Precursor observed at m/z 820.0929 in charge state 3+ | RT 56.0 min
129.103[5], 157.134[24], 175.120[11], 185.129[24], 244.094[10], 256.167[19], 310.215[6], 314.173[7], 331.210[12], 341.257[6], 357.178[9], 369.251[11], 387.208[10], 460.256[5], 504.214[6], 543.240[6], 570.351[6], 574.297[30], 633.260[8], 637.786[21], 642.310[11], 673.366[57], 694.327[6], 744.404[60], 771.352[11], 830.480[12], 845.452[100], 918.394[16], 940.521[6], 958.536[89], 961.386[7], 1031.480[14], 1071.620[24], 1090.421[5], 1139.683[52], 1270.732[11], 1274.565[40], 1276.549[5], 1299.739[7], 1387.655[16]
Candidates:
* ALEGGDVEM(+15.99)LQDLILTAVNEGVR, probability 99%
PTMs: oxidation on M9; Theoretical neutral mass: 2457.2421 Da; Explained intensity: 76%; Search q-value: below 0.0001; Source protein: Nucleoid-associated protein DVU_3199 (DVU_3199, Q725L4); Protein positions: 58-80; Species: Nitratidesulfovibrio vulgaris; Stretches of unproven order: A1-L2, G4-D6, G21-V22
What each peak is: 175.12: y1 +R, 331.21: y3 +GV, 460.26: y4 +E, 574.30: y5 +N, 673.37: y6 +V, 744.40: y7 +A, 845.45: y8 +T, 958.54: y9 +L, 1071.62: y10 +I, 1299.74: y12 +DL, 185.13: b2 +AL, 314.17: b3 +E, 543.24: b6 +GGD, 642.31: b7 +V, 771.35: b8 +E, 918.39: b9 +M(+15.99), 1031.48: b10 +L, 1274.57: b12 +QD, 1387.66: b13 +L, 940.52: y9-H2O, 157.13: a2, 244.09: internal QD, 357.18: internal LQD, 504.21: internal M(+15.99)LQD
Likely also present: ALAIMPLVGIAETLAR (2+), giving 256.17: b3, 369.25: b4, 830.48: y8, 1139.68: y11, 1270.73: y12

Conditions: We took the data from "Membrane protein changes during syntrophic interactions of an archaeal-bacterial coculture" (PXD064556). The study covers Nitratidesulfovibrio vulgaris str. Hildenborough and Methanococcus maripaludis S2. Cleavage enzyme: trypsin. The instrument was Orbitrap Exploris 480, and the fragmentation method was HCD.